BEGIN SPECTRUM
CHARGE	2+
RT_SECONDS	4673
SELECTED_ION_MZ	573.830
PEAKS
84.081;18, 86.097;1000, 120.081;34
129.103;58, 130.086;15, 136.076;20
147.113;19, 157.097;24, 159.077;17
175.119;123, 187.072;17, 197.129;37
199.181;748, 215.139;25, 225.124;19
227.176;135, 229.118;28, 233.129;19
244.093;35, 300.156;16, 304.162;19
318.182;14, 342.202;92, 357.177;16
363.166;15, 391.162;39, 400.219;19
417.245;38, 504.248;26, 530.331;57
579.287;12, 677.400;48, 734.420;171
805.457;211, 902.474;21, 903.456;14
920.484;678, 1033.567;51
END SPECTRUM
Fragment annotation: 86.097 -> immonium L/I; 120.081 -> immonium F; 159.077 -> internal DA-CO; 175.119 -> y1; 187.072 -> internal DA; 199.181 -> a2; 227.176 -> b2; 229.118 -> internal ID; 244.093 -> internal DAG; 300.156 -> internal IDA; 304.162 -> y2; 318.182 -> internal GFI; 342.202 -> b3; 357.177 -> internal IDAG; 391.162 -> internal DAGF; 400.219 -> y3-NH3; 417.245 -> y3; 530.331 -> y4; 677.400 -> y5; 734.420 -> y6; 805.457 -> y7; 902.474 -> y8-H2O; 903.456 -> y8-NH3; 920.484 -> y8; 1033.567 -> y9
Plausible peptides: {"LIDAGFILER": 0.99}
Theoretical neutral mass: 1145.6445 Da; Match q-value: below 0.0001

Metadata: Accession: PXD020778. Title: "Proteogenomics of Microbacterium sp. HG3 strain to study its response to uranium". The sample was prepared from Microbacterium sp. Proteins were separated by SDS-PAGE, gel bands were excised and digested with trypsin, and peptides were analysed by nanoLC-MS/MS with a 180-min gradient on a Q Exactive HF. Digestion was done with trypsin. These spectra were measured on Q Exactive HF.